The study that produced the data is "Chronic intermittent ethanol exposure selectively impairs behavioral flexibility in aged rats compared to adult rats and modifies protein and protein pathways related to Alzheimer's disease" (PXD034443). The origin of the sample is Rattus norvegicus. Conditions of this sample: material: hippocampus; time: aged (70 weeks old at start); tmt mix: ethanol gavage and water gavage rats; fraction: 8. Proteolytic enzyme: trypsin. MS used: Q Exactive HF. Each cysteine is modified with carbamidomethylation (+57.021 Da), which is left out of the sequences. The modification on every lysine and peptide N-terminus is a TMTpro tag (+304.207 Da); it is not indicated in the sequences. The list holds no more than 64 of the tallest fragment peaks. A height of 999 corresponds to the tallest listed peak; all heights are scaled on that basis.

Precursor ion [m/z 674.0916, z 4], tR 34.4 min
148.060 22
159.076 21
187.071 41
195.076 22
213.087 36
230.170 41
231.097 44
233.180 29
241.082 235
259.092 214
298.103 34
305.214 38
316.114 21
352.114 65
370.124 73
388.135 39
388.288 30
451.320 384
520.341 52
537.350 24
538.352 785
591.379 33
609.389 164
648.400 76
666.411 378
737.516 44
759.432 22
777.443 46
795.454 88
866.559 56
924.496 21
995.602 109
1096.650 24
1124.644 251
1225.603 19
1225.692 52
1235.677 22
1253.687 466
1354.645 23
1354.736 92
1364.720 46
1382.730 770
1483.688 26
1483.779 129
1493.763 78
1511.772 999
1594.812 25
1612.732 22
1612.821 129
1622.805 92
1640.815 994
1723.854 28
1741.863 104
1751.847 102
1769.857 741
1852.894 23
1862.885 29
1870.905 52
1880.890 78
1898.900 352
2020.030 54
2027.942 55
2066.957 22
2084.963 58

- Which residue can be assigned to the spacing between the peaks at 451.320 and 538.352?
  It works out to 87.032, which fits serine (S) (residue mass 87.032).

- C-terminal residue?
  K = lysine.

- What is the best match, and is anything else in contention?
  KEEEEEEEEEEGASK - 0.99

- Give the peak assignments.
  int. AS = 159.08; int. EG = 187.07; int. EE-CO = 231.10; int. EE-H2O = 241.08; int. EE = 259.09; int. EEG-H2O = 298.10; cleaved tag = 305.21; int. EEG = 316.11; int. EEE-H2O = 370.12; int. EEE = 388.14; y1 = 451.32; y2-H2O = 520.34; y2 = 538.35; y3-H2O = 591.38; y3 = 609.39; y4-H2O = 648.40; y4 = 666.41; b1 = 737.52; y5-H2O = 777.44; y5 = 795.45; b2 = 866.56; y6 = 924.50; b3 = 995.60; a4 = 1096.65; b4 = 1124.64; a5 = 1225.69; b5-H2O = 1235.68; b5 = 1253.69; a6 = 1354.74; b6-H2O = 1364.72; b6 = 1382.73; a7 = 1483.78; b7-H2O = 1493.76; b7 = 1511.77; a8 = 1612.82; b8-H2O = 1622.81; b8 = 1640.82; a9 = 1741.86; b9-H2O = 1751.85; b9 = 1769.86; a10 = 1870.91; b10-H2O = 1880.89; b10 = 1898.90; b11 = 2027.94; b12-H2O = 2066.96; b12 = 2084.96